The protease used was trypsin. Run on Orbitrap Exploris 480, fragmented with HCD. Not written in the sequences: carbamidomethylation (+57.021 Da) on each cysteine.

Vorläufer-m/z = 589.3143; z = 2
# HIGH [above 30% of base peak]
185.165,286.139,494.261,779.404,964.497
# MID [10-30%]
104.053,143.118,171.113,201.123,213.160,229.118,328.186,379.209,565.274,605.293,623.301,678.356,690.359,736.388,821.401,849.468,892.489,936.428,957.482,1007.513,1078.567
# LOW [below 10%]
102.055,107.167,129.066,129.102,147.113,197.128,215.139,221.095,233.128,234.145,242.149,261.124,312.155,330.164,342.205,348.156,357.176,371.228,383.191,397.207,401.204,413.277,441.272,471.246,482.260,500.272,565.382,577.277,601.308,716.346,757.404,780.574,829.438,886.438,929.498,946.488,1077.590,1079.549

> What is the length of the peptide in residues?
The peptide is 11 residues long.

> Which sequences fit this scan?
VADITLADFGR (99%)

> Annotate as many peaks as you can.
a2 143.118
b2 171.113
b3 286.139
int. DIT-H2O 312.155
int. DIT 330.164
y3 379.209
int. ADIT 401.204
b5-H2O 482.260
b5 500.272
y5 565.274
y6 678.356
y7 779.404
y8 892.489
b9 946.488
y9 1007.513
Probable second peptide in the scan: VIDLLEPYSK (2+), giving y1 147.113, b2 213.160, y2 234.145, b3 328.186, y3 397.207, b4 441.272, y4 494.261, y5 623.301, y6 736.388, y7 849.468, y8 964.497, y9 1077.590